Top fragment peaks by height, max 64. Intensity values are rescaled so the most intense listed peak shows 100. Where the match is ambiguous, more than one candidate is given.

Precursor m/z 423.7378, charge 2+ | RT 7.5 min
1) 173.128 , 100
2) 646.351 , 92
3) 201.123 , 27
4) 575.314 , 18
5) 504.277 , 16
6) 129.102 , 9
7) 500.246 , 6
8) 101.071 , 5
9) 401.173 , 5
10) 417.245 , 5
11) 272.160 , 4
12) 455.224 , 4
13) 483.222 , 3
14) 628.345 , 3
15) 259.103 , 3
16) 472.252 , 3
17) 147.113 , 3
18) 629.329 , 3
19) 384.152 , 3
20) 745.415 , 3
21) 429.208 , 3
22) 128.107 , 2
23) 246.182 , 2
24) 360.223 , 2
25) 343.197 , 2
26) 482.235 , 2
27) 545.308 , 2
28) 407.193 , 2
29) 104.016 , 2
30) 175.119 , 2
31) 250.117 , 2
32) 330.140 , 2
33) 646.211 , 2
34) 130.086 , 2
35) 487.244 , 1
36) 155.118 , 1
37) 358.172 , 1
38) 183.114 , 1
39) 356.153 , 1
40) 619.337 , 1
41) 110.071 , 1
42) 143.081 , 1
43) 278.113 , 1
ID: TVAASGNVK
ID confidence: 99%
Precursor error: +0.4 ppm
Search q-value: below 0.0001
Matched peaks: y1-H2O+ (129.102), y1-NH3+ (130.086), int. AA (143.081), y1+ (147.113), a2+ (173.128), b2-H2O+ (183.114), b2+ (201.123), y2+ (246.182), int. SGN (259.103), b3+ (272.160), int. ASGN (330.140), b4+ (343.197), int. SGNV (358.172), y3+ (360.223), y4+ (417.245), y5+ (504.277), y6+ (575.314), y7-H2O+ (628.345), y7-NH3+ (629.329), y7+ (646.351), y8+ (745.415)

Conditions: The sample under study is from Akkermansia muciniphila ATCC BAA-835. The sample: strain: MucT (ATCC BAA-835); material: cells; medium: basal medium; treatment: vehicle control; time: 21 h. The sample was digested using trypsin. Peptides were fragmented with HCD and the spectra were recorded on Orbitrap Exploris 480.